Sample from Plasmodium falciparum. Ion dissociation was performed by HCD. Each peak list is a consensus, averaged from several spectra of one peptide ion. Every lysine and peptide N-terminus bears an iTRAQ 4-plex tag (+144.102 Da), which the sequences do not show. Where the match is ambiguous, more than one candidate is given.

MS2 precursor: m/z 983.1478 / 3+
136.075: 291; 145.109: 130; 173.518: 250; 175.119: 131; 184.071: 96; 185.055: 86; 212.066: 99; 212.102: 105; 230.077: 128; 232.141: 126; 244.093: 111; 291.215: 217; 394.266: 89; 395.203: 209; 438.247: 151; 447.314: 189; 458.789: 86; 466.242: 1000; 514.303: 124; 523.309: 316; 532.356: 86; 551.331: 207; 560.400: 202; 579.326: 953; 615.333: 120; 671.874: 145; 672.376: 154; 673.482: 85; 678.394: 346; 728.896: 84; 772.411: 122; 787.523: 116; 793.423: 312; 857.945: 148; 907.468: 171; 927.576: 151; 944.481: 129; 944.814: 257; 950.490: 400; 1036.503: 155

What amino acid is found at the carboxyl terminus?
Arginine (R).

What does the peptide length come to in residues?
It has 23 residues.

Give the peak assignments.
y1 +R 175.119; y2 +K 447.314; y3 +I 560.400; y4 +I 673.482; y5 +N 787.523; y5²⁺ 394.266; y6²⁺ +E 458.789; y7²⁺ +E 523.309; b1 +S 232.141; b2 +Y 395.203; b3 +A 466.242; b4 +L 579.326; b5 +V 678.394; b6 +D 793.423; b7 +N 907.468; b8 +E 1036.503; y7-H2O²⁺ 514.303; y9-H3PO4²⁺ 615.333; y10-H3PO4²⁺ 671.874; y11-H3PO4²⁺ 728.896; y12-H3PO4²⁺ 772.411; y14-H3PO4²⁺ 857.945; a3 438.247; a4 551.331; parent-H3PO4³⁺ 950.490; internal DN 230.077; internal NE 244.093; imm. Y 136.075; cleaved tag 145.109; y10-H3PO4²⁺ 13C 672.376

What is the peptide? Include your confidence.
1) SYALVDNEVGNSNIS(ph)DEENIIKR	95%

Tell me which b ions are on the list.
b1, b2, b3, b4, b5, b6, b7 and b8.